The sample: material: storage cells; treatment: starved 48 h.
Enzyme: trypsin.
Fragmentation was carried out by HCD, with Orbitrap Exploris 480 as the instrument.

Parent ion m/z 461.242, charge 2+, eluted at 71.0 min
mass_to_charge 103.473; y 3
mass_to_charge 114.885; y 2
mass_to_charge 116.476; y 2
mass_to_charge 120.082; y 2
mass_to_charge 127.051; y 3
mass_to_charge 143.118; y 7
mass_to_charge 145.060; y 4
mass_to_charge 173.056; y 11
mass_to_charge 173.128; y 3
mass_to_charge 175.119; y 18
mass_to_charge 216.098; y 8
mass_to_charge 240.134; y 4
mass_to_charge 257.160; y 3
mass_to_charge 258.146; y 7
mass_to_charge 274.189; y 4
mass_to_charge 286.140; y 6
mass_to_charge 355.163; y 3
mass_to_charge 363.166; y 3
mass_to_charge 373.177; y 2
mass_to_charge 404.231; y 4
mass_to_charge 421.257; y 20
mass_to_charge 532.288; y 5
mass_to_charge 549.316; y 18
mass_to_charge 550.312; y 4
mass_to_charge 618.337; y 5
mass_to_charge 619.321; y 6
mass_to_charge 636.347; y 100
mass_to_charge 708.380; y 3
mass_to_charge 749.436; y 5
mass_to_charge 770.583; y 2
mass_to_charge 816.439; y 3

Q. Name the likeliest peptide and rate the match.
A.
  DGLSQFVR | very high, 99%

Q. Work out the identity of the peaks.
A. y5 at 636.347; y3 at 421.257; y1 at 175.119; y4 at 549.316; b2 at 173.056; int. SQ at 216.098; a3 at 258.146; y5-NH3 at 619.321; b3 at 286.140; y5-H2O at 618.337; y4-NH3 at 532.288; y6 at 749.436; y2 at 274.189; y3-NH3 at 404.231; a2 at 145.060; b4-H2O at 355.163; int. SQF at 363.166; y2-NH3 at 257.160; imm(F) at 120.082

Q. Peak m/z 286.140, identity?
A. m/z 286.140 is identified as b3, representing the first 3 residues (DGL), charge 1+.

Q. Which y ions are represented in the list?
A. y1, y2, y3, y4, y5 and y6.

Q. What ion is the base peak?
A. The signal at m/z 636.347 corresponds to y5, namely the last 5 residues (SQFVR), charge 1+.